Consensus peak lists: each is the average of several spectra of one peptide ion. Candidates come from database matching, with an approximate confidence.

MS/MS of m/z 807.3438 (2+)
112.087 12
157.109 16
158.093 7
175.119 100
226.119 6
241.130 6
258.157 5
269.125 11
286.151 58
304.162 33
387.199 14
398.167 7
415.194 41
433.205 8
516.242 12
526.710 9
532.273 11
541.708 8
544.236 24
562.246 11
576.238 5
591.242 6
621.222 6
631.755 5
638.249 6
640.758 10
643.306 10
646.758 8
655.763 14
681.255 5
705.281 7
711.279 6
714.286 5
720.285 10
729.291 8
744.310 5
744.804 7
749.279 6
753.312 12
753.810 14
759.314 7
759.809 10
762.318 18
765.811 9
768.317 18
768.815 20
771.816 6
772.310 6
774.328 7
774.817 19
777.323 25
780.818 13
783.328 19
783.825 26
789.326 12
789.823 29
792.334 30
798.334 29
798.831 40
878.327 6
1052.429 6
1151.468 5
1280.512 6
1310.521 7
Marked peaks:
| m/z | ion |
|---|---|
| 175.119 | y1 +R |
| 304.162 | y2 +E |
| 433.205 | y3 +E |
| 532.273 | y4 +V |
| 729.291 | y13 2+ |
| 286.151 | b2 +RE |
| 415.194 | b3 +E |
| 544.236 | b4 +E |
| 541.708 | b10 2+ |
| 591.242 | b11 2+ +V |
| 1310.521 | b12 +E |
| 655.763 | b12 2+ |
| 720.285 | b13 2+ +E |
| 157.109 | y1-H2O |
| 158.093 | y1-NH3 |
| 681.255 | y5-H2O |
| 1052.429 | y10-H2O |
| 269.125 | b2-NH3 |
| 398.167 | b3-NH3 |
| 646.758 | b12-H2O 2+ |
| 711.279 | b13-H2O 2+ |
| 258.157 | a2 |
| 387.199 | a3 |
| 516.242 | a4 |
| 798.334 | parent-H2O 2+ |
| 798.831 | parent-NH3 2+ |
| 112.087 | imm R-NH3 |
Top hit: REEESAAAAEVEER with a potassium ion in place of a proton (+37.956 Da); the site is not settled - very high, 99%
Taxon: Escherichia coli

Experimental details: The sample was taken from Escherichia coli. The peptide ions were fragmented by HCD.